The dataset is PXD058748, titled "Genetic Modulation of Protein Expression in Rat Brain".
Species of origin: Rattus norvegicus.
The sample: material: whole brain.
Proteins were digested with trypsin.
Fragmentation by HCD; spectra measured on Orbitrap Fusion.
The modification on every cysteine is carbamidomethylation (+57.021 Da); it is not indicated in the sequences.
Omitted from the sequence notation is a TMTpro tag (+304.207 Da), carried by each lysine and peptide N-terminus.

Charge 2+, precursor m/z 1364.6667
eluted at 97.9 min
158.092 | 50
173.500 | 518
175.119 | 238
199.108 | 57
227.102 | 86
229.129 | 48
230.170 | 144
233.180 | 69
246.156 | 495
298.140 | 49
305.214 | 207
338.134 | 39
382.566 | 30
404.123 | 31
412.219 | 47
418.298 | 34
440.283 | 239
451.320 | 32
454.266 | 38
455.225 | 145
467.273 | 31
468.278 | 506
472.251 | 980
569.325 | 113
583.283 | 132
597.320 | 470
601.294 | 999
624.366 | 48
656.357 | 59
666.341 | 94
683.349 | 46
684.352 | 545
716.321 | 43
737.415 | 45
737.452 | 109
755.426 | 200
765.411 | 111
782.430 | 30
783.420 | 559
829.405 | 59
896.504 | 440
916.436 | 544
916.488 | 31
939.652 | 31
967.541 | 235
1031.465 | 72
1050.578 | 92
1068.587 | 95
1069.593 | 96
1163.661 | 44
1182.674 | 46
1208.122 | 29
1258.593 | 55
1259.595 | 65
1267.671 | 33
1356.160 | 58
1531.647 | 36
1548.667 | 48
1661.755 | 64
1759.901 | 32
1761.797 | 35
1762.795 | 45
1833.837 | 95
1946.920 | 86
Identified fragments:
158.092	y1-17
175.119	y1
199.108	internal-EP-28
227.102	internal-EP
229.129	y2-17
246.156	y2
298.140	internal-PEA
305.214	cleaved tag
404.123	internal-CEN
440.283	a1
455.225	y4-17
468.278	b1
472.251	y4
569.325	a2
583.283	y5-18
597.320	b2
601.294	y5
656.357	a3
666.341	b3-18
684.352	b3
716.321	y6
755.426	a4
765.411	b4-18
783.420	b4
829.405	y7
896.504	b5
916.436	y8
967.541	b6
1031.465	y9
1050.578	b7-18
1068.587	b7
1069.593	b7 M+1
1163.661	b8-18
1258.593	y11
1259.595	y11 M+1
1356.160	precursor-17^2
1761.797	y15
1762.795	y15 M+1
Rank 1: YESVIATLCENLDSLDEPEAR
Certainty: very high
Alternatives: nothing close
Modifications: only the fixed ones
Calculated mass: 2727.3234 Da
Mass error: -1.7 ppm
Matched intensity: 82%
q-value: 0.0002